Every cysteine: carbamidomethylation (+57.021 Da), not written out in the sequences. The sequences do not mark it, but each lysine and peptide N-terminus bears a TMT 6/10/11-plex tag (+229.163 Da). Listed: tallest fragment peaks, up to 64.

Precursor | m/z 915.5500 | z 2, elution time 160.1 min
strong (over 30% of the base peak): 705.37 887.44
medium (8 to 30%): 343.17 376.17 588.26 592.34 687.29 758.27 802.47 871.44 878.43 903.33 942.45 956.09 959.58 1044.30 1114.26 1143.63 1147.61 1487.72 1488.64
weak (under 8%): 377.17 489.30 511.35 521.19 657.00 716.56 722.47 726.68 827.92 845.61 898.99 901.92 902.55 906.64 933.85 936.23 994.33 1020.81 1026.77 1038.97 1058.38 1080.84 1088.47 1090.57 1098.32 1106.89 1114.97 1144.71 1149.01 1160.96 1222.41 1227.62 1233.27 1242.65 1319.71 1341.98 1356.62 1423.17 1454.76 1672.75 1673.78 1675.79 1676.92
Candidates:
1. LMNVAINELNIK - very high
Modified residues: only the fixed ones; Formula: C76[13C]8H146N18[15N]2O22S; Precursor mass error: +0.2 ppm; Share of listed intensity explained: 29%; Cleavages seen: 9 of 11; From protein: A-kinase anchor protein 9 (AKAP9, Q99996); Residues: 490-501; Species: Homo sapiens; Measured neutral mass: 1829.085 Da
What each peak is: {"b1": 343.17, "y1": 376.17, "y2": 489.30, "b3": 588.26, "b4": 687.29, "b5": 758.27, "b6": 871.44, "prec-18^2+": 906.64, "y6-17": 942.45, "y6": 959.58, "y8": 1143.63, "y8 iso1": 1144.71, "b9": 1227.62, "y9": 1242.65, "y10": 1356.62, "b11": 1454.76, "y11": 1487.72, "y11 iso1": 1488.64}

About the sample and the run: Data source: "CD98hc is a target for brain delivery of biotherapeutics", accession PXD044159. Taxon: Homo sapiens. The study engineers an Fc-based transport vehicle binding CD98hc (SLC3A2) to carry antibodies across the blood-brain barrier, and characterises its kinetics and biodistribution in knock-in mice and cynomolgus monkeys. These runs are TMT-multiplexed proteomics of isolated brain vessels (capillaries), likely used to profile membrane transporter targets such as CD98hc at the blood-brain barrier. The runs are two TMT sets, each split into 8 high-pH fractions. Digestion protease: trypsin. Fragment spectra were generated by CID and measured on Orbitrap Fusion. MS2 resolution: low (0.5 m/z tolerance).